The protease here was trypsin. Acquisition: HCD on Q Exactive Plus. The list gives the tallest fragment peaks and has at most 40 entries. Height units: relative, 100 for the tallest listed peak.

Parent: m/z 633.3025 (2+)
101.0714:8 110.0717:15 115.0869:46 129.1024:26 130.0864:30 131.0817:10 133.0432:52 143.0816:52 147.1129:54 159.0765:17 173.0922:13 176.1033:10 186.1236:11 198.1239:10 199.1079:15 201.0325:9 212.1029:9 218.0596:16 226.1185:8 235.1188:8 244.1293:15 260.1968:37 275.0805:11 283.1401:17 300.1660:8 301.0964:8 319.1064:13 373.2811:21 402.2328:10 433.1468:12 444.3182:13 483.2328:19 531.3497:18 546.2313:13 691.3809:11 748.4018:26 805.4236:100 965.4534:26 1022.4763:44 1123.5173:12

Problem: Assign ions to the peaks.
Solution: y1 147.1129, y2 260.1968, y3 373.2811, y4 444.3182, y5 531.3497, y6 691.3809, y7 748.4018, y8 805.4236, y9 965.4534, y9^2 483.2328, y10 1022.4763, y11 1123.5173, b2 143.0816, b3 244.1293, y1-18 129.1024, y1-17 130.0864, b3-18 226.1185, b4-18 283.1401, a2 115.0869, TG-28 internal 131.0817, TG internal 159.0765, AT internal 173.0922, GC(+57.02) internal 218.0596, GC(+57.02)G internal 275.0805, TGC(+57.02)-18 internal 301.0964, TGC(+57.02) internal 319.1064, Imm-C(cam) 133.0432

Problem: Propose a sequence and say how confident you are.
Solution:
- AATGC(+57.02)GGC(+57.02)SALLK	99%